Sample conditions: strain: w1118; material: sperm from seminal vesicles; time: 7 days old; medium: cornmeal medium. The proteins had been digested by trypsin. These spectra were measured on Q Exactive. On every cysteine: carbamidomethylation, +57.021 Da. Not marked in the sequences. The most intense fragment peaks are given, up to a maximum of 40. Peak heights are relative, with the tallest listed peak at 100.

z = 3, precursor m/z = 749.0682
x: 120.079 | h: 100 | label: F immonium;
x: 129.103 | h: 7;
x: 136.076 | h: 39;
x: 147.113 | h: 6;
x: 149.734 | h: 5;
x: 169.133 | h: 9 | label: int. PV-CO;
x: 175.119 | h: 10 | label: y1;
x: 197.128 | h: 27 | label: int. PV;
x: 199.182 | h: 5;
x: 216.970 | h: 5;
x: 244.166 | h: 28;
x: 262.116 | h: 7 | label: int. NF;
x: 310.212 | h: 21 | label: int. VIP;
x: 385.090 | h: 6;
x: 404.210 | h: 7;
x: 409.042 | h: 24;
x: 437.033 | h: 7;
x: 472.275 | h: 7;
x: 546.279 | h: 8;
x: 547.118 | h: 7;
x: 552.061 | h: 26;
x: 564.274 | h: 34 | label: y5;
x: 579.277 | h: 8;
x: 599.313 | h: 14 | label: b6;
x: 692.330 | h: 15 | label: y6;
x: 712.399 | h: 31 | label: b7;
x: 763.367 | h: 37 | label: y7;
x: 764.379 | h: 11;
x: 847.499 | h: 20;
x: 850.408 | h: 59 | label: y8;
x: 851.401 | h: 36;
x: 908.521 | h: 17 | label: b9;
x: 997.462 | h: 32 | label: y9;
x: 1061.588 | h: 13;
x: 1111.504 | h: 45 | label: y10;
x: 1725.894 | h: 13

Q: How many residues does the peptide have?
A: Its length is 21 residues.

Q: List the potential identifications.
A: LSQGNVIPVILNFSAQTSSNR
Posterior probability: 0.99

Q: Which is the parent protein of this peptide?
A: Dynein heavy chain at 16F (Dhc16F, Q9VWZ3), residues 2050 to 2070.